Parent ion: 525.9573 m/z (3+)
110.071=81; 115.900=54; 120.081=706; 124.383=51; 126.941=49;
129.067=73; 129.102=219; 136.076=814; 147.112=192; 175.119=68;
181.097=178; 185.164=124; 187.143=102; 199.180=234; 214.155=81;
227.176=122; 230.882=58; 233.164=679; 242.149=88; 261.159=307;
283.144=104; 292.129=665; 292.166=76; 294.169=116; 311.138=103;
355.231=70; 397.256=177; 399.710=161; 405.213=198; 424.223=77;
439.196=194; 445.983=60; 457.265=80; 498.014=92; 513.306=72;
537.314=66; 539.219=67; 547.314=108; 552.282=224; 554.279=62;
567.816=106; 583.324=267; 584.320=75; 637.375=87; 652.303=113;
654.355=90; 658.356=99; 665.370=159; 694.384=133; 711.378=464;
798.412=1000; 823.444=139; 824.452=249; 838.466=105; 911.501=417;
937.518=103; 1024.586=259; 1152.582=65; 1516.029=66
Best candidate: IFYQLLSGAGEHLK (confident, 99%)
Modified residues: none; Chemical formula: C74H114N18O20; Calculated mass: 1574.8457 Da; Precursor error: +2.8 ppm; Matched intensity: 77%; Source protein: Myosin-10 (MYH10, P35580); Residues: 283-296; Neutral mass: 1574.850 Da; Order not fixed by the main ion series: I1-F2, G10-E11, H12-L13
Annotated peaks: imm. H (110.071), imm. F (120.081), internal GA (129.067), y1-H2O (129.102), imm. Y (136.076), y1 (147.112), internal LL-CO (199.180), internal QL-CO (214.155), internal LL (227.176), a2 (233.164), internal QL (242.149), b2 (261.159), internal FY-CO (283.144), internal YQ (292.129), y5 2+ (292.166), internal FY (311.138), y3 (397.256), y8 2+ (399.710), internal YQL (405.213), b3 (424.223), internal FYQ (439.196), b4 (552.282), y11-H2O 2+ (567.816), y5 (583.324), a5 (637.375), y6 (654.355), y12 2+ (658.356), b5 (665.370), y7 (711.378), y8 (798.412), y9 (911.501), y10 (1024.586)

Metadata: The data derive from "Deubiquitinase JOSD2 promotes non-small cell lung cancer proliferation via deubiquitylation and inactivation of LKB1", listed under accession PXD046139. Source organism: Homo sapiens. Proteins were cut into peptides with trypsin. Fragmentation: HCD; instrument: Q Exactive Plus.